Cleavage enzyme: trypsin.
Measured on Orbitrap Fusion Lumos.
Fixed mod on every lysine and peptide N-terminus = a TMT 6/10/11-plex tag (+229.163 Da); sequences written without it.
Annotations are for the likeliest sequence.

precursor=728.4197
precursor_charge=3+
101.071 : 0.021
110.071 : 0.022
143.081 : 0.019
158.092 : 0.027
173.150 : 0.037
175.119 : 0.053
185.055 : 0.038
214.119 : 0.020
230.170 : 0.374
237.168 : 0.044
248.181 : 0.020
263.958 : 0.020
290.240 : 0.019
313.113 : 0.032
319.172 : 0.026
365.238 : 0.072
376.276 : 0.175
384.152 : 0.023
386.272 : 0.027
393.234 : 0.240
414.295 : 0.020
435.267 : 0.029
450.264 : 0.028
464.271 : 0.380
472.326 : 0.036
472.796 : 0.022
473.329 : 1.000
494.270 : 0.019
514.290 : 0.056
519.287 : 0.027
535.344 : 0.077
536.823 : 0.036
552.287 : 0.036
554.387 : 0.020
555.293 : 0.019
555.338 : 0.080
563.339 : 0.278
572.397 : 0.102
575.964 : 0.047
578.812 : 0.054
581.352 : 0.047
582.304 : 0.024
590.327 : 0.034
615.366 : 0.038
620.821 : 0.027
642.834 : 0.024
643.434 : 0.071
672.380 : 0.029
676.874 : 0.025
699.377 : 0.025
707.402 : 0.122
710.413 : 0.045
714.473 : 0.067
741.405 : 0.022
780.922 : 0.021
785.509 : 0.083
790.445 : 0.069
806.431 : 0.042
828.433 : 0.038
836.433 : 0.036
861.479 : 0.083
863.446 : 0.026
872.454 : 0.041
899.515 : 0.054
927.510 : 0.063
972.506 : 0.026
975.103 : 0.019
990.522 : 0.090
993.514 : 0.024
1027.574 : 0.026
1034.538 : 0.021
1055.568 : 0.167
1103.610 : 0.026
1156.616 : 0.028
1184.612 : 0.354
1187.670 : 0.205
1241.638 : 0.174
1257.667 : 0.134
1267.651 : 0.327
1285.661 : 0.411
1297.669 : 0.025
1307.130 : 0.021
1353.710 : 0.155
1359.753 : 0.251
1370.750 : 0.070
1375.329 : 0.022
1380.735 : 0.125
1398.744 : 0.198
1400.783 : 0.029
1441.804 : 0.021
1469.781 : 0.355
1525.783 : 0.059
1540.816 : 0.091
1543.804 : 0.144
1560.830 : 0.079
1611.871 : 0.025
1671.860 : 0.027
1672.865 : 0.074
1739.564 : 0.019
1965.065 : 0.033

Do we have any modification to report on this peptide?
No, none to report.

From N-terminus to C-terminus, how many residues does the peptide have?
A total of 16 residues.

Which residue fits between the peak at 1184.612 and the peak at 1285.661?
Observed difference: 101.049. Matching residue: threonine (T). Residue mass: 101.048.

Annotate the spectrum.
376.28 [y1], 473.33 [y2], 237.17 [y2^2], 572.40 [y3], 643.43 [y4], 714.47 [y5], 785.51 [y6], 386.27 [b1], 741.41 [b4], 927.51 [b6], 1055.57 [b7], 1184.61 [b8], 1285.66 [b9], 1398.74 [b10], 1469.78 [b11], 1540.82 [b12], 806.43 [b13^2], 554.39 [y3-H2O], 519.29 [b7-H2O^2], 1267.65 [b9-H2O], 1380.74 [b10-H2O], 899.52 [a6], 1027.57 [a7], 1156.62 [a8], 1257.67 [a9], 1370.75 [a10], 143.08 [int. AA], 214.12 [int. AAA], 101.07 [imm(Q)], 230.17 [intact tag]

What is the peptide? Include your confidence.
RPEESVQETLAAAVPK [confident]

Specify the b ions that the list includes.
b1, b4, b6, b7, b8, b9, b10, b11, b12 and b13.

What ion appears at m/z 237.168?
Peak at m/z 237.168, assigned y2^2: the last 2 residues (PK), charge 2+.

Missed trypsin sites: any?
No.

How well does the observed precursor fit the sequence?
Since the calculated m/z is 728.4194, the error works out to +0.4 ppm.